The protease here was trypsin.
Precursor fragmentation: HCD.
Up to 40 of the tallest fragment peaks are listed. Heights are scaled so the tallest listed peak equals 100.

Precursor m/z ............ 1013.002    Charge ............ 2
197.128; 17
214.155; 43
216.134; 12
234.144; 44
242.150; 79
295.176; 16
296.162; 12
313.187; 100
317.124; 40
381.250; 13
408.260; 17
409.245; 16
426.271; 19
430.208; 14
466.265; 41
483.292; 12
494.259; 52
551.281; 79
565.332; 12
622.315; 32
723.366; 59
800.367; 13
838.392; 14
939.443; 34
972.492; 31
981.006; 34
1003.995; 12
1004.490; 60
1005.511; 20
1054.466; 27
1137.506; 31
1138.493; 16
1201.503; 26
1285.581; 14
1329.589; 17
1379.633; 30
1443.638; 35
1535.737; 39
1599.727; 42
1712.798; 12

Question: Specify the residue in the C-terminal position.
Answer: K, that is, lysine.

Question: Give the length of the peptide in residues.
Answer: Peptide length = 19 residues.

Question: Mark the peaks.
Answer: 234.14: y2, 494.26: y4, 551.28: y5, 622.32: y6, 723.37: y7, 838.39: y8, 939.44: y9, 1054.47: y10, 242.15: b2, 216.13: y2-H2O, 214.16: a2, 1004.00: p-H2O++, 1004.49: p-NH3++

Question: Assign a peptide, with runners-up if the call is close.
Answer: {"QLSIGVNKMDTDTAGPYSK": "high"}

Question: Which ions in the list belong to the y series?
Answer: y2, y4, y5, y6, y7, y8, y9 and y10.

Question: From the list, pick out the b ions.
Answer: b2.